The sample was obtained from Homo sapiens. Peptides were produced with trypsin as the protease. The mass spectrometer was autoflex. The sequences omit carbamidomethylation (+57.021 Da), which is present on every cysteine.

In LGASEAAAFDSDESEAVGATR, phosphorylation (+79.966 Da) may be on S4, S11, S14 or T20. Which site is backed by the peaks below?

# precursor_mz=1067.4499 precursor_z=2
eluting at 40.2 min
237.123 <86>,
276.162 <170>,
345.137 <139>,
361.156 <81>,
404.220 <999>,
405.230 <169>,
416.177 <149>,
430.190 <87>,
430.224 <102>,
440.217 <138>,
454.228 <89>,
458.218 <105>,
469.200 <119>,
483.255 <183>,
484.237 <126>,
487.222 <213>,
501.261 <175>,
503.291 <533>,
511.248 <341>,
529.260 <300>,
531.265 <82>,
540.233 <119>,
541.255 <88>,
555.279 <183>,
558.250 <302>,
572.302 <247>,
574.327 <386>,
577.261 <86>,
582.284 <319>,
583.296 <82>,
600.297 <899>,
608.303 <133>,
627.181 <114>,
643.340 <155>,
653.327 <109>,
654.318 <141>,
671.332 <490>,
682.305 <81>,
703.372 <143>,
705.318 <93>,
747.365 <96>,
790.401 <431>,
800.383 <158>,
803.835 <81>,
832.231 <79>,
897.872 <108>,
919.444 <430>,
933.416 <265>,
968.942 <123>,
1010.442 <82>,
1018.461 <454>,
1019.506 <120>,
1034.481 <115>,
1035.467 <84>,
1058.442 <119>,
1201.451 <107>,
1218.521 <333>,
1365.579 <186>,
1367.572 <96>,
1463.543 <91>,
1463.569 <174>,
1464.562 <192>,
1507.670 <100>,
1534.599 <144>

Placement on S11 fits y8 at 790.401, y9 at 919.444 and y10 at 1034.481; placement on S14 does not. Ion(s) b6 at 529.260, b7 at 600.297 and b8 at 671.332: match for S11, no match for S4. On the basis of y4 at 404.220, y5 at 503.291 and y8 at 790.401, the site that fits is S11, not T20. Assigned site S11: LGASEAAAFDS[+79.9663]DESEAVGATR.

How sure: 99%
Assignments:
276.162	y2
345.137	internal-GASE
404.220	y4
430.224	a5
440.217	b5-H2O
458.218	b5
501.261	a6
503.291	y5
511.248	b6-H2O
529.260	b6
572.302	a7
574.327	y6
582.284	b7-H2O
600.297	b7
643.340	a8
653.327	b8-H2O
671.332	b8
703.372	y7
790.401	y8
800.383	b9-H2O
897.872	y18-H3PO4^2
919.444	y9
933.416	b10
1018.461	parent-H3PO4^2
1034.481	y10
1058.442	parent-H2O^2
1201.451	y11
1218.521	y12-H3PO4
1365.579	y13-H3PO4
1463.569	y13
1464.562	y13 isotope
1507.670	y15-H3PO4
1534.599	y14